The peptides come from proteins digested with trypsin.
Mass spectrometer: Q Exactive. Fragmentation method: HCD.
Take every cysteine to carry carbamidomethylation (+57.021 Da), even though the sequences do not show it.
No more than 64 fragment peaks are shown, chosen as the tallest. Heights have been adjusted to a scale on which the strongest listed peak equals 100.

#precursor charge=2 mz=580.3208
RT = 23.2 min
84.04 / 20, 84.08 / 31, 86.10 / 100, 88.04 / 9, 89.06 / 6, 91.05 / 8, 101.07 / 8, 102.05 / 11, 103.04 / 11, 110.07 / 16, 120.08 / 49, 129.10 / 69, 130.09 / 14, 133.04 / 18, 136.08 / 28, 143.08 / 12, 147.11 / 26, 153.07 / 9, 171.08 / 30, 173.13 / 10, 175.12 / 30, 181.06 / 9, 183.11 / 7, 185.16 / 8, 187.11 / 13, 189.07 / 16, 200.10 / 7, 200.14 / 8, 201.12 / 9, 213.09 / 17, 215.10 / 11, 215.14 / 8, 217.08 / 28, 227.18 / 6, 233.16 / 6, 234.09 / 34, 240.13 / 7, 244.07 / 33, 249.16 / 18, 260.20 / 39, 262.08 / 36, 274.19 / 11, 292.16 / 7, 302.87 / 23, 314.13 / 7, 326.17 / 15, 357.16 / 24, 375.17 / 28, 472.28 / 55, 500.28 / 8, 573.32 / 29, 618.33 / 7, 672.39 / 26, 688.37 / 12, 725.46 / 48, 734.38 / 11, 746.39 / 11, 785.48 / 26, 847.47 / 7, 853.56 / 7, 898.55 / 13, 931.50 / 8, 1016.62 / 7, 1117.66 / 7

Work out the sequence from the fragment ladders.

A neutral mass of 1158.627 Da follows from the precursor at m/z 580.3208 with charge 2+.

y ladder, read from the C-terminal end, beginning with water plus a proton (19.018):
y1 147.11: +128.09 = K
y2 260.20: +113.09 = L/I
y4 472.28: +212.08 = a mass that would fit D + P
y5 573.32: +101.04 = T
y6 672.39: +99.07 = V
y7 785.48: +113.09 = L/I
y8 898.55: +113.07 = L/I
Subtracting the last y ion from MH+: 261.08 = a mass that would fit C(+57.02) + T, or M(+15.99) + N

Reading the b ions from the N-terminus, with a proton (1.007) as the start:
b2 262.08: +261.07 = a mass that would fit C(+57.02) + T, or M(+15.99) + N
b3 375.17: +113.09 = L/I
b? 688.37: +313.20 = a gap (residues unknown)

Reading, N- to C-terminus: [gap 261.07]LLVT[gap 212.08]LK (unresolved stretches are given as masses). Read L as L or I.

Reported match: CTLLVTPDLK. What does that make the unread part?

The gap of 261.07 is C[Carbamidomethyl]T, calculated 261.078.
The gap of 212.08 is PD, calculated 212.080.
The whole peptide comes to 1158.632 Da, against 1158.627 measured.

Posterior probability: 99%
Interpreted peaks: 84.08 -> imm K-NH3; 86.10 -> imm L/I; 88.04 -> imm D; 129.10 -> y1-H2O+; 130.09 -> y1-NH3+; 133.04 -> a1+; 147.11 -> y1+; 173.13 -> VT-CO internal; 183.11 -> VT-H2O internal; 201.12 -> VT internal; 213.09 -> PD internal; 215.14 -> TL internal; 227.18 -> LL internal; 234.09 -> a2+; 244.07 -> b2-H2O+; 260.20 -> y2+; 262.08 -> b2+; 314.13 -> TPD internal; 326.17 -> PDL internal; 357.16 -> b3-H2O+; 375.17 -> b3+; 472.28 -> y4+; 573.32 -> y5+; 672.39 -> y6+; 688.37 -> b6+; 785.48 -> y7+; 898.55 -> y8+